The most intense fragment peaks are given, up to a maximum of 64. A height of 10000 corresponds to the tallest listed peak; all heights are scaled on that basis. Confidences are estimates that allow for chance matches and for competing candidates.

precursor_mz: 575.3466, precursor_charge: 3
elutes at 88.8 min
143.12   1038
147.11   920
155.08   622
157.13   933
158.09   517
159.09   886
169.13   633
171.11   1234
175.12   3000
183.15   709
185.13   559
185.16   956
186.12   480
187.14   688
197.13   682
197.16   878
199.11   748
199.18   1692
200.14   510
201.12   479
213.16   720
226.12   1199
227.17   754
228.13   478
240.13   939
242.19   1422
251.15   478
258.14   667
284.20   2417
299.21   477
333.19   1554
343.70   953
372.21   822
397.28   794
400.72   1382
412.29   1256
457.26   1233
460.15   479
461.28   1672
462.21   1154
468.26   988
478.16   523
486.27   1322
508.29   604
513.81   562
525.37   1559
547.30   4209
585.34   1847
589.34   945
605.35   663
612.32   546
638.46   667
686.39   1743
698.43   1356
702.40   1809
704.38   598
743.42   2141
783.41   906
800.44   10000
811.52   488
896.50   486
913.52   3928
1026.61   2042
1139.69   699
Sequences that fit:
1) [+42.0106]-MLKAVILIGGPQKGTR | 0.99
Modified residues: acetylation on the N-terminus | Elemental formula: C77H138N22O20S | Error: +0.1 ppm | Share of listed intensity explained: 70% | Backbone bonds with an ion: 11 of 15 | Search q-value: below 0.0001 | Source protein: Mannose-1-phosphate guanylyltransferase regulatory subunit alpha (GMPPA, A0A9L0SB26) | Species: Equus caballus | Precursor neutral mass: 1723.018 Da
Ions assigned: 143.12 = AV-CO internal, 155.08 = GP internal, 158.09 = y1-NH3, 171.11 = AV internal, 175.12 = y1, 185.16 = VI-CO internal, 186.12 = KG internal, 199.18 = IL-CO internal, 200.14 = KA internal, 213.16 = VI internal, 226.12 = PQ internal, 227.17 = IL internal, 228.13 = IGG internal, 242.19 = LK internal, 284.20 = AVI internal, 299.21 = KAV internal, 333.19 = y3, 343.70 = y6 2+, 372.21 = y7 2+, 397.28 = AVIL internal, 400.72 = y8 2+, 412.29 = LKAV internal, 457.26 = y9 2+, 461.28 = y4, 468.26 = b4-H2O, 486.27 = b4, 513.81 = y10 2+, 585.34 = b5, 589.34 = y5, 686.39 = y6, 698.43 = b6, 743.42 = y7, 783.41 = y8-NH3, 800.44 = y8, 896.50 = y9-NH3, 913.52 = y9, 1026.61 = y10, 1139.69 = y11

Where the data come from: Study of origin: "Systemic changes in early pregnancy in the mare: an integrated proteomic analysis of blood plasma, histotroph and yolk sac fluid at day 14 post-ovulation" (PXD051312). Sample from Equus caballus. Proteins were proteolysed with trypsin. Fragmentation mode: HCD.